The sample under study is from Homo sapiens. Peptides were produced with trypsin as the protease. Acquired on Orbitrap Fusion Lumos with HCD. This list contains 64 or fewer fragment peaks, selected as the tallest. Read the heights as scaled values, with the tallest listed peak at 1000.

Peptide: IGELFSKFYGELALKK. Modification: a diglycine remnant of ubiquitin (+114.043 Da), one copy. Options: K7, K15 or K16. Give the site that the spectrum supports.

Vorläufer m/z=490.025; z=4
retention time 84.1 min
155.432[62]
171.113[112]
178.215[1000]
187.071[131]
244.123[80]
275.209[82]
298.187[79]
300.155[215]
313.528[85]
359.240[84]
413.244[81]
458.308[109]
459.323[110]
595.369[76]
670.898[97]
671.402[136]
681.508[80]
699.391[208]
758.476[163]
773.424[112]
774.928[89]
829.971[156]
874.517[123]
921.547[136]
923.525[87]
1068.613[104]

The site turns out to be K7: IGELFSK(+114.04)FYGELALKK. Modification at K7 explains y4 at 459.323, y7 at 758.476 and y8 at 921.547; modification at K15 does not. The ion evidence from y4 at 459.323, y7 at 758.476 and y8 at 921.547 matches a modified K7 and not a modification on K16.

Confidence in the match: 99%
Fragment annotation:
275.209: y2
459.323: y4
758.476: y7
921.547: y8
1068.613: y9
699.391: y11²⁺
171.113: b2
300.155: b3
413.244: b4